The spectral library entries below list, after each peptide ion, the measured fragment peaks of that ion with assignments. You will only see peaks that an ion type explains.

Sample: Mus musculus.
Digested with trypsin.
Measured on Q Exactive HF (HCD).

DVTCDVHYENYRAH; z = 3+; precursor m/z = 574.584
102.055 99 Imm-E
110.072 200 Imm-H
136.076 48 Imm-Y
156.077 78 y1
187.108 999 a2
215.103 145 b2
316.152 16 b3
320.091 105 internal-TCD
352.164 15 internal-DVH
476.720 45 y7^2+
545.247 198 y8^2+
594.780 95 y9^2+
652.295 62 y10^2+
660.323 65 y5
703.798 69 y11^2+
704.306 71 y11^2+ M+1
745.325 17 y12-18^2+
754.323 256 y12^2+
754.825 272 y12^2+ M+1
789.367 134 y6
952.429 271 y7
1089.487 94 y8
Confidence: 99%

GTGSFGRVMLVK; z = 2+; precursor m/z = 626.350
104.053 999 Imm-M
120.081 211 Imm-F
129.102 654 y1-18
130.086 509 y1-17
131.081 125 a2
147.113 953 y1
159.077 135 b2
198.088 58 b3-18
246.181 269 y2
359.265 389 y3
494.755 64 b10-18^2+
547.317 89 y10^2+
617.344 109 precursor-18^2+
663.327 77 b7
762.391 88 b8
802.502 88 y7
893.430 273 b9
949.570 107 y8
978.521 207 a10
1006.514 593 b10
1036.608 53 y9
1077.589 253 a11
1093.620 160 y10
1105.583 392 b11
Confidence: 99%

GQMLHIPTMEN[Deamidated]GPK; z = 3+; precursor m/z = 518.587
102.055 286 Imm-E
104.053 647 Imm-M
110.072 826 Imm-H
129.103 700 y1-18
130.086 479 y1-17
147.113 875 y1
169.061 475 b2-17
186.087 615 b2
244.166 170 y2
301.187 694 y3
416.216 268 y4
437.705 161 y8^2+
545.255 224 y5
676.299 213 y6
777.349 159 y7
856.388 314 y8-18
874.397 999 y8
987.478 186 y9
Confidence: 99%